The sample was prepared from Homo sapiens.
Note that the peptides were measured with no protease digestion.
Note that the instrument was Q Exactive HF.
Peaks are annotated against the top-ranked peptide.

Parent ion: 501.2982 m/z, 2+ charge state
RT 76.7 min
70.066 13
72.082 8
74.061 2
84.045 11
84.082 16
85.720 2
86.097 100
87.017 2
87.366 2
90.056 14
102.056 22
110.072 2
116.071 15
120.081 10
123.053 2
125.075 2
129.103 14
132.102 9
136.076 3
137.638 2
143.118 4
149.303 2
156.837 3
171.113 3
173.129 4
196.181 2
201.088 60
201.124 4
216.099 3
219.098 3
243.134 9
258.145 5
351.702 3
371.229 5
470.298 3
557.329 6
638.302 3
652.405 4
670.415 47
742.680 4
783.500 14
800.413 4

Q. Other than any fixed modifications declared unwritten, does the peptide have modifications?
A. No reportable modification.

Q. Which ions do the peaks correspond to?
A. 90.056 (y1); 219.098 (y2); 258.145 (b2); 371.229 (b3); 470.298 (b4); 557.329 (b5); 670.415 (b6); 783.500 (b7); 201.088 (y2-H2O); 652.405 (b6-H2O); 173.129 (int(SL-CO)); 201.124 (int(SL)); 243.134 (int(EI)); 72.082 (imm. V); 84.045 (imm. E-H2O); 84.082 (imm. K-NH3); 86.097 (imm. L/I); 102.056 (imm. E)

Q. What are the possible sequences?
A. KEIVSLIEA - confident, 99%

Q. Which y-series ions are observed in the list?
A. y1 and y2.